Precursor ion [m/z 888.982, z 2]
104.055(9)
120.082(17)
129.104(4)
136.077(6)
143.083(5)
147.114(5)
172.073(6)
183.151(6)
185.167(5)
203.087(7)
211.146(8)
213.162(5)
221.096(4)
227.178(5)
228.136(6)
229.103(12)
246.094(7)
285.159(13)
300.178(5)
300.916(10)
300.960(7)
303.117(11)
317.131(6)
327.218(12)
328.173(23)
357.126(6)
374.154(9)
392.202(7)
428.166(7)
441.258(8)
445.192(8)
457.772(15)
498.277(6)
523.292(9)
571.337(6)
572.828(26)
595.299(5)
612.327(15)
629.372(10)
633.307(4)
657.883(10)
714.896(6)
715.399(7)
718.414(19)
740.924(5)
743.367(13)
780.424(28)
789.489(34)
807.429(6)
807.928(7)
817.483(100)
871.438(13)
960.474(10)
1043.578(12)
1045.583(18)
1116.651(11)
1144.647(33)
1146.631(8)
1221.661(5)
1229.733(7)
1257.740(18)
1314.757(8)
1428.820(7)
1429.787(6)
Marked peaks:
104.055 M immonium
120.082 F immonium
143.083 AA internal
172.073 GN internal
185.167 VI-CO internal
203.087 MA internal
213.162 VI internal
229.103 PM internal
246.094 NM internal
285.159 IGN internal
303.117 GNM internal
317.131 NMA internal
327.218 b3
328.173 VPM internal
374.154 GNMA internal
392.202 PFF internal
441.258 PMVI internal
457.772 b8++
498.277 PMVIG internal
523.292 b9++
571.337 b5
572.828 b10++
612.327 PMVIGN internal
629.372 b11++
633.307 y7
657.883 b12++
714.896 b13++
715.399 b13++ iso1
718.414 b6
780.424 b14++
789.489 a7
807.429 b15-NH3++
807.928 b15-NH3++ iso1
817.483 b7
960.474 y10
1045.583 b9
1116.651 a10
1144.647 b10
1229.733 a11
1257.740 b11
1314.757 b12
Likeliest peptide: RVAPFFVPMVIGNMAAG
Match probability: 99%
Elemental formula: C82H129N21O19S2
Share of listed intensity explained: 78%
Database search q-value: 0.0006
Observed mass: 1775.949 Da
Order not fixed by the main ion series: R1-A3, P4-F5, A15-G17

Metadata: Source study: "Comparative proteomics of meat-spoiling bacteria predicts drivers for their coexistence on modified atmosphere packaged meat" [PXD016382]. Conditions of this sample: material: bacterial cells; medium: meat simulation medium; time: exponential growth phase. Protein cleavage by trypsin. These are HCD spectra acquired on Q Exactive HF-X.